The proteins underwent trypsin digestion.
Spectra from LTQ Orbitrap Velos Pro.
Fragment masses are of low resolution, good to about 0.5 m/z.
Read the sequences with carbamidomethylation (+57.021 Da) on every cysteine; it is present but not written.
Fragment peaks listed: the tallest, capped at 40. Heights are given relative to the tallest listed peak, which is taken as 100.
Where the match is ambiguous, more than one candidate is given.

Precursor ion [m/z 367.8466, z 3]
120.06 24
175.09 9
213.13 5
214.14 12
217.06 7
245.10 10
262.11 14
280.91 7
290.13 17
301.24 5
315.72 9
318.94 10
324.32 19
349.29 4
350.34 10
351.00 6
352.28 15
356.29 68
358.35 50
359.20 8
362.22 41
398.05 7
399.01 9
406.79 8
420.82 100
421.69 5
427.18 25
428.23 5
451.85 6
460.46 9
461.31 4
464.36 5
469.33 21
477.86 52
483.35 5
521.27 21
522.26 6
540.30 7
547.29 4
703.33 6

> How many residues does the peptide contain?
It contains 8 residues.

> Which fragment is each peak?
y_1 (175.09) | y_2 (290.13) | y_3 (427.18) | y_3^2 (214.14) | y_4 (540.30) | y_5 (703.33) | y_5^2 (352.28) | y_6^2 (420.82) | y_7^2 (477.86) | y_7^3 (318.94) | b_2 (262.11) | b_6^2 (406.79) | b_7^2 (464.36) | b_2-NH3 (245.10) | p-H2O^3 (362.22) | immonium F (120.06) | y_3 M+1 (428.23)

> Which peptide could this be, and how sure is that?
FNHYLHDR - 99%

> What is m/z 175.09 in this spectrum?
m/z 175.09 corresponds to y_1, i.e. the last residue (R), charge 1+.

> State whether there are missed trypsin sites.
No missed cleavages.